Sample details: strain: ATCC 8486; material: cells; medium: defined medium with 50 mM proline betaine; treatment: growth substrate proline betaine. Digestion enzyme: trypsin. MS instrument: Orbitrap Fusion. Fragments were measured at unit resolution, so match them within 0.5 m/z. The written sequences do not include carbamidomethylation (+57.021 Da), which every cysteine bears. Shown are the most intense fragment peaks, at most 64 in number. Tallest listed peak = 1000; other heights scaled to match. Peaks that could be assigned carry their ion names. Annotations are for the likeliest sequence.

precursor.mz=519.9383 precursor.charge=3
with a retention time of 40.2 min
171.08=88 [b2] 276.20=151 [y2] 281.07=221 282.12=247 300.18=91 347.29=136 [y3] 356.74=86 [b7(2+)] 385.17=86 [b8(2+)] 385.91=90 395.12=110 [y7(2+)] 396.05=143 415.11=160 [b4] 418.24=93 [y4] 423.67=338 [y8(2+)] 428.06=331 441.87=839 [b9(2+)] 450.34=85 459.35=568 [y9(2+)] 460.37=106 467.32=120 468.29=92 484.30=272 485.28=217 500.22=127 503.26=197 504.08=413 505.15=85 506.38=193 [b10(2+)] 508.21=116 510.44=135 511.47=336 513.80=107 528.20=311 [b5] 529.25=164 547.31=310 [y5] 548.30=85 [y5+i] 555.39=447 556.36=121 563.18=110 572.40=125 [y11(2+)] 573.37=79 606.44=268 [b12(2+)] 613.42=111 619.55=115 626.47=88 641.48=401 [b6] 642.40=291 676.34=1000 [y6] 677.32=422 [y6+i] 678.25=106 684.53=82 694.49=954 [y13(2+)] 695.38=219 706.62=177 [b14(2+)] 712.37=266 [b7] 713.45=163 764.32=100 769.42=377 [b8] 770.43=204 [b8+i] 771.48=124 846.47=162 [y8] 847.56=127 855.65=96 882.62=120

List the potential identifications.
GIDEIIAGIEEAAEK, high, 99%

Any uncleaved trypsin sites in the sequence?
Missed sites: 0.

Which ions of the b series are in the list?
b2, b4, b5, b6, b7, b8, b9, b10, b12 and b14.

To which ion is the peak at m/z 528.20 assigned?
m/z: 528.20 | Ion: b5 | Description: the first 5 residues (GIDEI), charge 1+